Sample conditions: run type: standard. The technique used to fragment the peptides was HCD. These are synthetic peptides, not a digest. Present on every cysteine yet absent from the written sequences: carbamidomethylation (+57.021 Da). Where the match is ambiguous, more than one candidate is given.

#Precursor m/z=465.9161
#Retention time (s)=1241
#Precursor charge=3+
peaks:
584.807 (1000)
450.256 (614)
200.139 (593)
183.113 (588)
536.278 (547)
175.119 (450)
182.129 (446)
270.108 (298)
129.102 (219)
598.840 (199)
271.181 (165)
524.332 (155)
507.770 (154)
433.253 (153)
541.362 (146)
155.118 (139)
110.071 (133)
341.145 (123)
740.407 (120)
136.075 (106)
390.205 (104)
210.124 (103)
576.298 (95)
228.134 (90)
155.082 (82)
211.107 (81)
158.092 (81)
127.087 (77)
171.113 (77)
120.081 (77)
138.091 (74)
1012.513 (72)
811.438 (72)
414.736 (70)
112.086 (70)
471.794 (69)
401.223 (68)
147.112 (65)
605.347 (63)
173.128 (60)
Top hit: QVPGDAASEPLRR, probability 99%
Mods: none
Chemical formula: C58H98N20O20
Mass error: -0.1 ppm
Bond coverage: 7 of 12
Precursor neutral mass: 1394.726 Da
Residues whose order the peaks leave open: Q1-V2, A7-E9, P10-R12
Peaks accounted for:
  584.807 y11^2
  450.256 y8^2
  200.139 a2
  536.278 y10^2
  175.119 y1
  270.108 internal PGD
  271.181 y4^2
  524.332 y4-NH3
  507.770 y9^2
  541.362 y4
  341.145 internal PGDA
  740.407 y6-NH3
  390.205 y11^3
  210.124 b2-H2O
  576.298 y11-NH3^2
  228.134 b2
  155.082 internal PG
  211.107 b2-NH3
  158.092 y1-NH3
  127.087 internal PG-CO
  811.438 y7-NH3
  414.736 y7^2
  112.086 imm(R-NH3)